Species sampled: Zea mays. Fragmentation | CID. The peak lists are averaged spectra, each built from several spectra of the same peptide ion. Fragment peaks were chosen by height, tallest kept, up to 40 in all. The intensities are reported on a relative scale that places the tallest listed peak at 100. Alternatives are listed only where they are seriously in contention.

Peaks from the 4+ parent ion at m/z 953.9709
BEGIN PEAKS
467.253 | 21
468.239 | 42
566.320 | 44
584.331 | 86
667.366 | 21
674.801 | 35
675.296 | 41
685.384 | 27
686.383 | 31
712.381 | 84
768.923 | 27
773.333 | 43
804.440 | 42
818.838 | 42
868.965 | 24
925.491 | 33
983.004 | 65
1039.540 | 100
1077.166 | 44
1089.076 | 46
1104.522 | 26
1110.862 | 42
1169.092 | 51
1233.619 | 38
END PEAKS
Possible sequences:
1. TVGNIVTGDDM(+15.99)QTQC(+57.02)VIDNQALPC(+57.02)LLNLLTTNHK (90%)
Modifications: oxidation on M11, carbamidomethylation on C15 and carbamidomethylation on C24
Calculated mass: 3811.8543 Da
Residues whose order the peaks leave open: T1-V6, G8-Q14, N19-Q20, P23-K34
Fragment matches: 712.381 [y12²⁺]; 768.923 [y13²⁺]; 804.440 [y14²⁺]; 925.491 [y16²⁺]; 983.004 [y17²⁺]; 1039.540 [y18²⁺]; 1089.076 [y19²⁺]; 1169.092 [y20²⁺]; 1077.166 [y28³⁺]; 584.331 [b6]; 685.384 [b7]; 467.253 [b5-H2O]; 468.239 [b5-NH3]; 566.320 [b6-H2O]; 667.366 [b7-H2O]